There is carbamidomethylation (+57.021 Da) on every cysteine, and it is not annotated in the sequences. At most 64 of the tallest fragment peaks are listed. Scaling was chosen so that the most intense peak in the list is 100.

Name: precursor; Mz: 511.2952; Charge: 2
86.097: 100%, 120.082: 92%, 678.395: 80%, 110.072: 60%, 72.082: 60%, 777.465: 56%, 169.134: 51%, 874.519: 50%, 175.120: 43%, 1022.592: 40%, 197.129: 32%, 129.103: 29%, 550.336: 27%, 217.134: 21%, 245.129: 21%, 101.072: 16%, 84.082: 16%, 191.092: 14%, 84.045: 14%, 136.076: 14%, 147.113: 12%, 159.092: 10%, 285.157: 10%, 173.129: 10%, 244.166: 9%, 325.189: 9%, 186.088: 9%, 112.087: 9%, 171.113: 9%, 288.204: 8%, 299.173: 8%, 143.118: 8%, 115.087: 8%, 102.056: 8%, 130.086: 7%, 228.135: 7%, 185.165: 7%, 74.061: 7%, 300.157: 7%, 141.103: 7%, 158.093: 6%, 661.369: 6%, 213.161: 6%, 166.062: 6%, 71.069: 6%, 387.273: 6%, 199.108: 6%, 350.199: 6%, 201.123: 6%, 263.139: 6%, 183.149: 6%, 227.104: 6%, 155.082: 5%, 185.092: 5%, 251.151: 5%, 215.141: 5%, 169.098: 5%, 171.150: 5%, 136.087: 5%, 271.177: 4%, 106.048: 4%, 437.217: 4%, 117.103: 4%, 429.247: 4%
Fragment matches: 175.120: y1 +R, 288.204: y2 +I, 387.273: y3 +V, 550.336: y4 +Y, 678.395: y5 +Q, 777.465: y6 +V, 874.519: y7 +P, 245.129: b2 +FP, 158.093: y1-NH3, 271.177: y2-NH3, 661.369: y5-NH3, 429.247: y7-NH3 2+, 217.134: a2, 169.134: int. PV-CO, 185.165: int. VI-CO, 197.129: int. PV, 213.161: int. VI, 228.135: int. VQ, 263.139: int. YV, 325.189: int. PVQ, 72.082: immonium V, 84.045: immonium Q-NH3, 86.097: immonium L/I, 101.072: immonium Q, 112.087: immonium R-NH3, 120.082: immonium F, 136.076: immonium Y
Peptide: FPVQYVIR
Confidence: high, 99%
Modifications: none
Elemental formula: C50H76N12O11
Cleavages seen: 7 of 7
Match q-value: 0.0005
Source protein: sulfate adenylyltransferase (cysNC, A0ABY3YWD7)
Residues: 235-242
Precursor neutral mass: 1020.576 Da
Residues whose order the peaks leave open: none

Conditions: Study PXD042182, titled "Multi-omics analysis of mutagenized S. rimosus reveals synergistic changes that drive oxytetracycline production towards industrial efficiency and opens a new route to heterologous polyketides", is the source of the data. organism=Streptomyces rimosus subsp. rimosus. Conditions of this sample: material: cells. The digestion used trypsin. The experiment used Q Exactive HF as its mass spectrometer. Multiply charged fragments may be listed at their singly charged m/z, since the data were charge-deconvoluted.